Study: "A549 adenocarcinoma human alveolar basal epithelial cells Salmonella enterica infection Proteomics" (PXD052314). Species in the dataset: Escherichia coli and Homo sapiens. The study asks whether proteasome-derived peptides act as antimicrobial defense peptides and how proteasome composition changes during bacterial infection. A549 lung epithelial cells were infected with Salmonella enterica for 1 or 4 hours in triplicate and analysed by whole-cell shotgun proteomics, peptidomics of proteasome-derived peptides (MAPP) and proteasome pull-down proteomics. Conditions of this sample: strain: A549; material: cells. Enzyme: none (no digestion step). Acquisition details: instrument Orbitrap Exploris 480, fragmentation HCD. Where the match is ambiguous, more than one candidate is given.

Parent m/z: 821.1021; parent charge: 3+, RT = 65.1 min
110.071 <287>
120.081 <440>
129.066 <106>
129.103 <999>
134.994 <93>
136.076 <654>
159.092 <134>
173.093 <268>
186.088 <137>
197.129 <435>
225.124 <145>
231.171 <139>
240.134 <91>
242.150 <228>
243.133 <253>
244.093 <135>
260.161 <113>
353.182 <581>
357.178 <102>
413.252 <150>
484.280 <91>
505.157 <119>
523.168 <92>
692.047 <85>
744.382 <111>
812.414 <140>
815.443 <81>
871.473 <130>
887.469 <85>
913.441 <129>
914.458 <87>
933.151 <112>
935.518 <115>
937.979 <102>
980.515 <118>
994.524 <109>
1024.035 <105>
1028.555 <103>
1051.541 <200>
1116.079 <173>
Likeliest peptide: GQKVGEFSGANKEKLEATINELV - 90%
Mods: none; Molecular formula: C107H177N29O37; Monoisotopic mass: 2460.2860 Da; Backbone bonds with an ion: 7 of 22; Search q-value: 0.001; Protein: Thioredoxin (TXN, P10599); Location: 83-105; Organism: Homo sapiens; Neutral mass: 2460.284 Da
Peaks accounted for: 120.08 is imm(F), 1051.54 is b20++, 1116.08 is b21++, 413.25 is b4, 231.17 is y2, 186.09 is b2, 994.52 is b19++, 937.98 is b18++, 357.18 is internal-INE, 887.47 is b17++, 815.44 is precursor-NH3+++